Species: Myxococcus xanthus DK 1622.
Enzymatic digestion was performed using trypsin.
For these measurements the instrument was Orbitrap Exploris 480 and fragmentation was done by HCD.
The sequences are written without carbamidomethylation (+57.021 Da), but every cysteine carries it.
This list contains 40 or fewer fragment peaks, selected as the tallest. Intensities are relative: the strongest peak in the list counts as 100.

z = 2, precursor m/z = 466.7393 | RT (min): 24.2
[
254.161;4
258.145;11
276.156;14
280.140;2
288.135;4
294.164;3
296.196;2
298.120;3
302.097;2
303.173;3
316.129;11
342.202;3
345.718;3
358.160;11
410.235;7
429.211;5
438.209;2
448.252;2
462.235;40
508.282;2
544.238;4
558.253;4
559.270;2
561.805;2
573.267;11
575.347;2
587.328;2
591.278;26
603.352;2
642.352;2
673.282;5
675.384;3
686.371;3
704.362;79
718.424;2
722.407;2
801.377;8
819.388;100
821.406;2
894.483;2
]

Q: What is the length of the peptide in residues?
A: The peptide has 7 residues.

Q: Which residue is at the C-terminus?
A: K, lysine.

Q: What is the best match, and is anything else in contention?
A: LDLEWEK, 99%

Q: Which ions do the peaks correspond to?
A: 276.16 is y2, 462.24 is y3, 591.28 is y4, 704.36 is y5, 819.39 is y6, 342.20 is b3, 258.15 is y2-H2O, 573.27 is y4-H2O, 801.38 is y6-H2O, 288.14 is int. EW-CO, 298.12 is int. EW-H2O, 316.13 is int. EW, 358.16 is int. DLE, 429.21 is int. LEW, 544.24 is int. DLEW, 558.25 is int. LEWE

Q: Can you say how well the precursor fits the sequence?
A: The theoretical value, m/z 466.7398, yields a relative error of -1.1 ppm.

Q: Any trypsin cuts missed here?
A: No, none.